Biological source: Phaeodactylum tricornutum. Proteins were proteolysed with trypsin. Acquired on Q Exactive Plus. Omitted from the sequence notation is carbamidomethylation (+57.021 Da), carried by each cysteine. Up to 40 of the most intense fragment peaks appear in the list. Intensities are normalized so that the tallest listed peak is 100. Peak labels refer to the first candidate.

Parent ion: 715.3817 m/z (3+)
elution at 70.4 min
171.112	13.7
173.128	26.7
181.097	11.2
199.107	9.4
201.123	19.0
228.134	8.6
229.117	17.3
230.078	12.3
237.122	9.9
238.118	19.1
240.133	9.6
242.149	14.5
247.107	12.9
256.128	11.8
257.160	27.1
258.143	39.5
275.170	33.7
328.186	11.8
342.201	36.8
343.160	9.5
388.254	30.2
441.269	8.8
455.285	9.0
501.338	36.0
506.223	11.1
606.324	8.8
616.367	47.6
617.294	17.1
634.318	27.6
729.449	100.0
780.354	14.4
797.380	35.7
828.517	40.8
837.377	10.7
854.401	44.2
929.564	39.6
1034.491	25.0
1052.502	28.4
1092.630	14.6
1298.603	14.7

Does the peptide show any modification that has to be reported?
Modifications to report: none.

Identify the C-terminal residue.
The residue is lysine (K).

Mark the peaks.
y2 275.170
y3 388.254
y4 501.338
y5 616.367
y6 729.449
y7 828.517
y8 929.564
y9 1092.630
b5 634.318
b6 797.380
b7 854.401
b9 1052.502
y2-H2O 257.160
y2-NH3 258.143
b5-NH3 617.294
b6-NH3 780.354
b7-NH3 837.377
b9-H2O 1034.491
b11-H2O 1298.603
a5 606.324
internal PT-CO 171.112
internal TV-CO 173.128
internal PT-H2O 181.097
internal PT 199.107
internal TV 201.123
internal NL 228.134
internal LD 229.117
internal DN 230.078
internal GPT-H2O 238.118
internal LQ 242.149
internal GPT 256.128
internal VLD 328.186
internal LDL 342.201
internal DNL 343.160
internal VLDL 441.269
internal LDLL 455.285
internal YDNL 506.223

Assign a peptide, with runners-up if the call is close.
1. KYDNLYGPTYTVLDLLQK - 99%

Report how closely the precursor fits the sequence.
The calculated m/z is 715.3807, so the error is +1.5 ppm.